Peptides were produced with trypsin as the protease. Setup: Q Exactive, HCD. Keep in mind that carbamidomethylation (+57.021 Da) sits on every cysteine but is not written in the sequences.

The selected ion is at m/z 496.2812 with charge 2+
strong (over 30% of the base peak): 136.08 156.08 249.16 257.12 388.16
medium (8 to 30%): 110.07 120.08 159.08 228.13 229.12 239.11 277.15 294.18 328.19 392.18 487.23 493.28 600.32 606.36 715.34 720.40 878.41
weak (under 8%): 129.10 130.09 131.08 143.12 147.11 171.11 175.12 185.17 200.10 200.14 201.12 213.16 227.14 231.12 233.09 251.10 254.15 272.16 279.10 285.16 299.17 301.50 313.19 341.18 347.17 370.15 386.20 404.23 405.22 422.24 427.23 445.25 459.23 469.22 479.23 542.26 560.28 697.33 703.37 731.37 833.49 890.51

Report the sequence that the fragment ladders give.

The precursor at m/z 496.2812, charge 2+, has a neutral mass of 990.548 Da.

y ions in order from the C-terminus, measured from water plus a proton (19.018):
y1 147.11: +128.09 = K
y2 294.18: +147.07 = F
y3 422.24: +128.06 = Q
y4 493.28: +71.04 = A
y5 606.36: +113.08 = L/I
y6 720.40: +114.04 = N
y7 833.49: +113.09 = L/I
y8 890.51: +57.02 = G
Remainder from the last y ion to MH+: 101.05 = T

Start at 1.007 (a proton) and follow the b series from the N-terminus:
b2 159.08: +158.07 = possibly A + S, or G + T (order not shown)
b3 272.16: +113.08 = L/I
b4 386.20: +114.04 = N

The peptide matched here is TGLNIAQFK; its mass is calculated as 990.550 Da. These steps cannot tell L from I.

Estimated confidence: 0.99
Interpreted peaks: 147.11 -> y1 | 294.18 -> y2 | 422.24 -> y3 | 493.28 -> y4 | 606.36 -> y5 | 720.40 -> y6 | 833.49 -> y7 | 890.51 -> y8 | 159.08 -> b2 | 272.16 -> b3 | 386.20 -> b4 | 129.10 -> y1-H2O | 130.09 -> y1-NH3 | 277.15 -> y2-NH3 | 404.23 -> y3-H2O | 405.22 -> y3-NH3 | 703.37 -> y6-NH3 | 254.15 -> b3-H2O | 131.08 -> a2 | 285.16 -> int GLN | 299.17 -> int NIA | 313.19 -> int IAQ | 347.17 -> int AQF | 427.23 -> int NIAQ | 120.08 -> imm. F